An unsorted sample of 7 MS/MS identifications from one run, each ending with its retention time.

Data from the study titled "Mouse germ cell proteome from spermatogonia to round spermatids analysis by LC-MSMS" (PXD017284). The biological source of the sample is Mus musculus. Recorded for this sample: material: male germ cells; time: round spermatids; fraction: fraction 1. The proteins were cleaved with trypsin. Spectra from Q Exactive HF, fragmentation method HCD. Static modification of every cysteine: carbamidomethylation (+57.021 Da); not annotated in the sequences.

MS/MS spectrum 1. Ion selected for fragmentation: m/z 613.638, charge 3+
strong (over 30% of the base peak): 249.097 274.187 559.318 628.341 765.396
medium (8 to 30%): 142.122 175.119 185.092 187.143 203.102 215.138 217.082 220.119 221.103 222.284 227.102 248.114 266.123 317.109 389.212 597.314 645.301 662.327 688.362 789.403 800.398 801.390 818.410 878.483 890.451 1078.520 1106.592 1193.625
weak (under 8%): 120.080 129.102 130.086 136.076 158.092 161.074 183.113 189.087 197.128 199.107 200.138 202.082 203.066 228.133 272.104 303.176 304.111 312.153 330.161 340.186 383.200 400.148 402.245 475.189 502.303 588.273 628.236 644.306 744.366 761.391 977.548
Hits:
1) QHPELGVGMTTEGIDVR - confident
Assignments: 158.092 (y1-NH3), 175.119 (y1), 185.092 (TT-H2O internal), 199.107 (PE-CO internal), 203.102 (TT internal), 227.102 (PE internal), 248.114 (b2-H2O), 249.097 (b2-NH3), 266.123 (b2), 274.187 (y2), 340.186 (PEL internal), 389.212 (y3), 475.189 (b4-NH3), 502.303 (y4), 559.318 (y5), 588.273 (b5-NH3), 644.306 (b6-H2O), 645.301 (b6-NH3), 662.327 (b6), 688.362 (y6), 744.366 (b7-NH3), 761.391 (b7), 789.403 (y7), 800.398 (b8-H2O), 801.390 (b8-NH3), 818.410 (b8), 890.451 (y8), 1078.520 (y10)
Recorded at 52.6 min

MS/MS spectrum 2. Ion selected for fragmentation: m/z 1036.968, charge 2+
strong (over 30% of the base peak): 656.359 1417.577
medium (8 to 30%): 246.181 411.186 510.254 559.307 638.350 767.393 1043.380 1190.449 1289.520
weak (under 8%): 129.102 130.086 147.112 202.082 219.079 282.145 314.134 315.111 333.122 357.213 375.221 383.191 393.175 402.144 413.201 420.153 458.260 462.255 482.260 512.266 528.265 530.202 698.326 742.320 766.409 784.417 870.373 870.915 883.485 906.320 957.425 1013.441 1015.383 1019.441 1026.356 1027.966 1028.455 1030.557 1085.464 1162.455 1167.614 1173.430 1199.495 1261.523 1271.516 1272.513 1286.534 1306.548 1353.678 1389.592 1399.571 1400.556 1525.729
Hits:
1) MSNSQGDGEHFVQPPSEVK - confident
Assignments: 129.102 (y1-H2O), 130.086 (y1-NH3), 147.112 (y1), 202.082 (SN internal), 219.079 (b2), 246.181 (y2), 282.145 (PPS internal), 314.134 (PSE internal), 315.111 (b3-H2O), 333.122 (b3), 357.213 (y3-H2O), 375.221 (y3), 402.144 (b4-H2O), 411.186 (PPSE internal), 413.201 (PSEV internal), 420.153 (b4), 462.255 (y4), 510.254 (PPSEV internal), 530.202 (b5-H2O), 559.307 (y5), 638.350 (y6-H2O), 656.359 (y6), 766.409 (y7-H2O), 767.393 (y7-NH3), 784.417 (y7), 870.915 (y16 2+), 883.485 (y8), 906.320 (b9), 1015.383 (a10), 1026.356 (b10-NH3), 1027.966 (prec-H2O 2+), 1028.455 (prec-NH3 2+), 1030.557 (y9), 1043.380 (b10), 1162.455 (a11), 1167.614 (y10), 1173.430 (b11-NH3), 1190.449 (b11), 1261.523 (a12), 1271.516 (b12-H2O), 1272.513 (b12-H2O iso1), 1289.520 (b12), 1353.678 (y12), 1399.571 (b13-H2O), 1400.556 (b13-NH3), 1417.577 (b13), 1525.729 (y14)
Recorded at 35.5 min

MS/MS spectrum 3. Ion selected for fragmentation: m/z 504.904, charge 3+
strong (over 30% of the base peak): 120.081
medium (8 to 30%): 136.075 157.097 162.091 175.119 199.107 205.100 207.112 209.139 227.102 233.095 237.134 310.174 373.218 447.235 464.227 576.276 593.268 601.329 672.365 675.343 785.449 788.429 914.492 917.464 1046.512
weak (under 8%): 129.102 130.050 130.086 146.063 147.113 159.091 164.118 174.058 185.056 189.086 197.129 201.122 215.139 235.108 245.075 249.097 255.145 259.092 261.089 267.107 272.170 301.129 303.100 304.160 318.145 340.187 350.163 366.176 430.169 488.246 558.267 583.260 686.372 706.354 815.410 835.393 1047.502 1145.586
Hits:
1) FSTMEELVEHYK - confident
Assignments: 120.081 (imm. F), 129.102 (y1-H2O), 130.086 (y1-NH3), 136.075 (imm. Y), 147.113 (y1), 207.112 (a2), 235.108 (b2), 310.174 (y2), 318.145 (b3-H2O), 366.176 (VEH internal), 430.169 (EHY internal), 447.235 (y3), 558.267 (y4-H2O), 576.276 (y4), 593.268 (b10-H2O 2+), 675.343 (y5), 788.429 (y6), 917.464 (y7), 1046.512 (y8)
Recorded at 64.8 min

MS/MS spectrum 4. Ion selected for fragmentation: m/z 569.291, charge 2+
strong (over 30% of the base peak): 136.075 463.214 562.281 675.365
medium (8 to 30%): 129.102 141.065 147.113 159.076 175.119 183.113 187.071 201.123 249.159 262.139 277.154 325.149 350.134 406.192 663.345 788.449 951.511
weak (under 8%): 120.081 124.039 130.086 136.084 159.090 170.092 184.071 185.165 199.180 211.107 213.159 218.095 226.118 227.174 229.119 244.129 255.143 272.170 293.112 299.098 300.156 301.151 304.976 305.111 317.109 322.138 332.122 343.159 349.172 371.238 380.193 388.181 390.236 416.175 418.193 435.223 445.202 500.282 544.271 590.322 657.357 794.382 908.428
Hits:
1) GEYILVGGSDK - confident
Assignments: 129.102 (y1-H2O), 130.086 (y1-NH3), 136.075 (imm. Y), 147.113 (y1), 159.076 (a2), 185.165 (LV-CO internal), 187.071 (b2), 199.180 (IL-CO internal), 213.159 (LV internal), 227.174 (IL internal), 244.129 (y2-H2O), 249.159 (YI-CO internal), 262.139 (y2), 277.154 (YI internal), 293.112 (EY internal), 301.151 (VGGS internal), 317.109 (GGSD internal), 322.138 (a3), 332.122 (b3-H2O), 349.172 (y3), 350.134 (b3), 388.181 (y4-H2O), 390.236 (YIL internal), 406.192 (y4), 435.223 (a4), 445.202 (b4-H2O), 463.214 (b4), 544.271 (y6-H2O), 562.281 (y6), 657.357 (b6-H2O), 675.365 (b6), 788.449 (y8), 951.511 (y9)
Recorded at 41.2 min

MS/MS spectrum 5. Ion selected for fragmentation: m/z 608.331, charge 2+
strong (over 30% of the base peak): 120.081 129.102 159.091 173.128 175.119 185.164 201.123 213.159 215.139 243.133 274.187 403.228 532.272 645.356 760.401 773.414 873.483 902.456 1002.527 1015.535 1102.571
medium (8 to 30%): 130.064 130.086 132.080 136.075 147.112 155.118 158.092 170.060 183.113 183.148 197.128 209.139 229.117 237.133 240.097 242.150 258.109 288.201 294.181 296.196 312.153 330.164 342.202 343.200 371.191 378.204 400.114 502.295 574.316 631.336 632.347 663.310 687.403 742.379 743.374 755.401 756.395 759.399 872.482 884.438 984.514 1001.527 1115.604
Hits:
1) LSLEQLEEVR - confident
Assignments: 158.092 (y1-NH3), 173.128 (a2), 175.119 (y1), 183.113 (b2-H2O), 201.123 (b2), 215.139 (LE-CO internal), 229.117 (EV internal), 240.097 (EQ-H2O internal), 242.150 (QL internal), 243.133 (LE internal), 258.109 (EQ internal), 274.187 (y2), 296.196 (b3-H2O), 312.153 (SLE-H2O internal), 330.164 (SLE internal), 371.191 (LEQ internal), 378.204 (y6-H2O 2+), 403.228 (y3), 532.272 (y4), 645.356 (y5), 755.401 (y6-H2O), 773.414 (y6), 884.438 (y7-H2O), 902.456 (y7), 1015.535 (y8), 1102.571 (y9)
Likely also present: VLELQEVIDR/2 at m/z 607.34, with 213.159 (b2), 342.202 (b3), 502.295 (y4), 631.336 (y5), 759.399 (y6), 872.482 (y7), 1001.527 (y8)
Recorded at 65.4 min

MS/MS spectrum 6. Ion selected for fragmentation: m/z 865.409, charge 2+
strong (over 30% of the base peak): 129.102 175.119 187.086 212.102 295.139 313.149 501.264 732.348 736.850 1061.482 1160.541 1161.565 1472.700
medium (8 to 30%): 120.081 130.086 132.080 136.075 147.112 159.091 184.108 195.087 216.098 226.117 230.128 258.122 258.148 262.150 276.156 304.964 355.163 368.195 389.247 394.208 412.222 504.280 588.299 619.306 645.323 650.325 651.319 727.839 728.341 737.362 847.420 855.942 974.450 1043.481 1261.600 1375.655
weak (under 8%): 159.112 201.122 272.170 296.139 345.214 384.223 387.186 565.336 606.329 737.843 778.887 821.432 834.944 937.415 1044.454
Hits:
1) AWPNTVSNQSGSPQEK - confident
Assignments: 129.102 (y1-H2O), 130.086 (y1-NH3), 147.112 (y1), 159.091 (imm. W), 184.108 (PN-CO internal), 201.122 (TV internal), 212.102 (PN internal), 216.098 (NT internal), 226.117 (PQ internal), 230.128 (a2), 258.122 (b2), 258.148 (y2-H2O), 276.156 (y2), 295.139 (PNT-H2O internal), 313.149 (PNT internal), 387.186 (y3-NH3), 501.264 (y4), 588.299 (y5), 645.323 (y6), 651.319 (b6-H2O), 727.839 (y14-H2O 2+), 728.341 (y14-NH3 2+), 732.348 (y7), 736.850 (y14 2+), 974.450 (y9), 1043.481 (y10-H2O), 1044.454 (y10-NH3), 1061.482 (y10), 1160.541 (y11), 1261.600 (y12), 1375.655 (y13), 1472.700 (y14)
Recorded at 30.8 min

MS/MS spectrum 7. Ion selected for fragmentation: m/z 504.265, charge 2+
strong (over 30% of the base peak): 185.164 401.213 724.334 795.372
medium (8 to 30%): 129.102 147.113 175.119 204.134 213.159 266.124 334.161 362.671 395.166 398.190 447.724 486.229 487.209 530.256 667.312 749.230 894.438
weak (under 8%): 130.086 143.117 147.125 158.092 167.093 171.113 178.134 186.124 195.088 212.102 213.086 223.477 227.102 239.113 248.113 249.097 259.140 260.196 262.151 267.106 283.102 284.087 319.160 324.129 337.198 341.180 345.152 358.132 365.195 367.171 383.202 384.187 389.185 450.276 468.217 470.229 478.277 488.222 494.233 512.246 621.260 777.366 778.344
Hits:
1) IVAGHEPER - confident
Assignments: 143.117 (VA-CO internal), 158.092 (y1-NH3), 167.093 (GH-CO internal), 171.113 (VA internal), 175.119 (y1), 185.164 (a2), 195.088 (GH internal), 213.159 (b2), 227.102 (EP internal), 239.113 (HE-CO internal), 249.097 (HE-H2O internal), 266.124 (AGH internal), 267.106 (HE internal), 324.129 (GHE internal), 334.161 (y5 2+), 362.671 (y6 2+), 365.195 (VAGH internal), 383.202 (y3-H2O), 384.187 (y3-NH3), 389.185 (y7-H2O 2+), 395.166 (AGHE internal), 398.190 (y7 2+), 401.213 (y3), 447.724 (y8 2+), 478.277 (b5), 512.246 (y4-H2O), 530.256 (y4), 667.312 (y5), 724.334 (y6), 777.366 (y7-H2O), 778.344 (y7-NH3), 795.372 (y7), 894.438 (y8)
Recorded at 13.6 min